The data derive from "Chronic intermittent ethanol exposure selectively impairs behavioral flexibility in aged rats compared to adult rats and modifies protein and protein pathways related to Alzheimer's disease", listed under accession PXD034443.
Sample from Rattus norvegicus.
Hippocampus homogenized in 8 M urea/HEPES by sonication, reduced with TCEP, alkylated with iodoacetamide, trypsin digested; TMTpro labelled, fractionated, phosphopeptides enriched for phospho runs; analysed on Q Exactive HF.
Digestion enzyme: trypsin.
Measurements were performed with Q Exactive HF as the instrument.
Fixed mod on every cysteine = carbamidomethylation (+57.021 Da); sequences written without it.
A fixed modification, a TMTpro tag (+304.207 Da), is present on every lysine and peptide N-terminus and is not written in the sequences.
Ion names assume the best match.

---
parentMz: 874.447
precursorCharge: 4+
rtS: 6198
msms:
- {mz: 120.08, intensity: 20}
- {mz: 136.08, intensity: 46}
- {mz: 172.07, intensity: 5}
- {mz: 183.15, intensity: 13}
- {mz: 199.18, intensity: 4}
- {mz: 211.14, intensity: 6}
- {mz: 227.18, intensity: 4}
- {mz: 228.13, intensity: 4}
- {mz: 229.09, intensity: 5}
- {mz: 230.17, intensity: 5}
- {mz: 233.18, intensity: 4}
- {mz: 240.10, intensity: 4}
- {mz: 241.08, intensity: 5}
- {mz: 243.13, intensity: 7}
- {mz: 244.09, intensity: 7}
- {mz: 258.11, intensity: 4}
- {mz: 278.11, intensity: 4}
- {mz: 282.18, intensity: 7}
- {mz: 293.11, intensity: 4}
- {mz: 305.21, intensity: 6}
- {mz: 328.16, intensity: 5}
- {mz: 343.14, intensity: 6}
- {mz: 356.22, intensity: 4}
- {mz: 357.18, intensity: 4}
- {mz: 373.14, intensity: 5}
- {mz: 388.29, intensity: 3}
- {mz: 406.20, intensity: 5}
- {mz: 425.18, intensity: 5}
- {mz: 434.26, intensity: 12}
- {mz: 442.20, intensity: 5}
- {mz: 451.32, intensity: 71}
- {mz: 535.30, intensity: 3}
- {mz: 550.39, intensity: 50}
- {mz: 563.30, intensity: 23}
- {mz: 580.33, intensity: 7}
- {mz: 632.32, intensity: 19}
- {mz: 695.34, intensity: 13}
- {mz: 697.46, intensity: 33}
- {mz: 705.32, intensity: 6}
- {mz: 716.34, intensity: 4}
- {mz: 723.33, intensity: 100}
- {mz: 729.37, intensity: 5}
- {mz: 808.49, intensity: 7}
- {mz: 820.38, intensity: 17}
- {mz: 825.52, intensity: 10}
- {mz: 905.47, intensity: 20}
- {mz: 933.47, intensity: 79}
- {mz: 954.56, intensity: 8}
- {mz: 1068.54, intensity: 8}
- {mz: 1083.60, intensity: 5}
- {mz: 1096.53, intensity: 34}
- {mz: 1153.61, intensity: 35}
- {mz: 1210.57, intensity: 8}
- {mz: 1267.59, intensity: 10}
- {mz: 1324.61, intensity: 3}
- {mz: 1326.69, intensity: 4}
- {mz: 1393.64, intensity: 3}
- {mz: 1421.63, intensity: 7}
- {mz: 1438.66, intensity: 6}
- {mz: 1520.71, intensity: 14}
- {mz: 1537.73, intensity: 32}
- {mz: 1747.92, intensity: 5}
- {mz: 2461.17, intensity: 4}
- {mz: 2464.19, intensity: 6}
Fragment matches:
120.08  immonium F
136.08  immonium Y
172.07  int. NG
183.15  int. PL-CO
199.18  int. IL-CO
211.14  int. PL
227.18  int. IL
228.13  int. LN
229.09  int. NGG
240.10  int. EQ-H2O
243.13  int. LE
244.09  int. NE
258.11  int. EQ
278.11  int. YN
293.11  int. EY
305.21  cleaved tag
328.16  int. GGNV
343.14  int. NGGN
356.22  int. ILE
357.18  int. LNE
373.14  int. NEE
406.20  int. LEY
434.26  b1
451.32  y1
535.30  a2
550.39  y2
563.30  b2
695.34  a3
697.46  y3
705.32  b3-H2O
723.33  b3
808.49  y4-NH3
820.38  b4
825.52  y4
905.47  a5
933.47  b5
954.56  y5
1068.54  a6
1083.60  y6
1096.53  b6
1210.57  b7
1267.59  b8
1324.61  b9
1326.69  y8
1421.63  b10-NH3
1438.66  b10
1520.71  b11-NH3
1537.73  b11
Proposed peptide: EECPLYNGGNVILEYLNEEEQFVK
Estimated probability: 99%
Also possible: nothing close
Modifications: only the fixed ones
Molecular formula: C144[13C]14H242N32[15N]4O50S
Explained intensity: 86%
Bond coverage: 18 of 23
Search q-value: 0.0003
Protein's organism: Rattus norvegicus
Measured neutral mass: 3493.759 Da